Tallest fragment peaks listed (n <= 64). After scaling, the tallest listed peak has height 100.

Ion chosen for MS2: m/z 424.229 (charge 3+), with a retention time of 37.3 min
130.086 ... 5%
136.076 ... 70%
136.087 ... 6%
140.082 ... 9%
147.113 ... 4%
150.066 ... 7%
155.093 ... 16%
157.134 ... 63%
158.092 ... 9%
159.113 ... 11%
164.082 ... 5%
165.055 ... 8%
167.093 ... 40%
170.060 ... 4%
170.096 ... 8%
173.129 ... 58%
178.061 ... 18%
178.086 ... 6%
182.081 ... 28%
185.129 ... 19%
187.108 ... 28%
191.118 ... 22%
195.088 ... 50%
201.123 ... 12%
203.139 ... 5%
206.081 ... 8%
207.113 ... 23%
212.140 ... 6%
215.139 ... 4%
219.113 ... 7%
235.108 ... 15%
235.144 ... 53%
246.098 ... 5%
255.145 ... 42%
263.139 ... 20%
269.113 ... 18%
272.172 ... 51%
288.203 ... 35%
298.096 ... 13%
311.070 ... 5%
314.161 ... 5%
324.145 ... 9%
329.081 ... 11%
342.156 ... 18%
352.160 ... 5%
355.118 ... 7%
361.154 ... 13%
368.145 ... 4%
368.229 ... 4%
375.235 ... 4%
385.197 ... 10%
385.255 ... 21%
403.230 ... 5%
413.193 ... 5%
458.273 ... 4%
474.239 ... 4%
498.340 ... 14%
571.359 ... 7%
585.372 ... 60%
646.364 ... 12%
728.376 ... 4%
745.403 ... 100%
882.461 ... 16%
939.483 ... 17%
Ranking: {"LAFGHC(cam)SLLPR": 0.99}
Molecular formula: C57H91N17O14S
Bond coverage: 8 of 10
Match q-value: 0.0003
Precursor neutral mass: 1269.665 Da
Ions assigned: 157.134 is a2, 158.092 is y1-NH3, 185.129 is b2, 255.145 is y2-NH3, 272.172 is y2, 342.156 is internal FGH, 355.118 is internal GHC(cam), 361.154 is internal C(cam)SL, 368.229 is y3-NH3, 385.255 is y3, 413.193 is internal AFGH, 474.239 is internal C(cam)SLL, 498.340 is y4, 585.372 is y5, 728.376 is y6-NH3, 745.403 is y6, 882.461 is y7, 939.483 is y8

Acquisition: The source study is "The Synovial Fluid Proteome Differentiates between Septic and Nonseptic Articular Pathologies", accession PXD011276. Sample species: Equus caballus. Recorded for this sample: material: synovial fluid; health: osteoarthritis; extract: ProteoMiner low-abundance protein enrichment, on-bead tryptic digest. The peptides result from digestion with trypsin. Spectrometer: Q Exactive.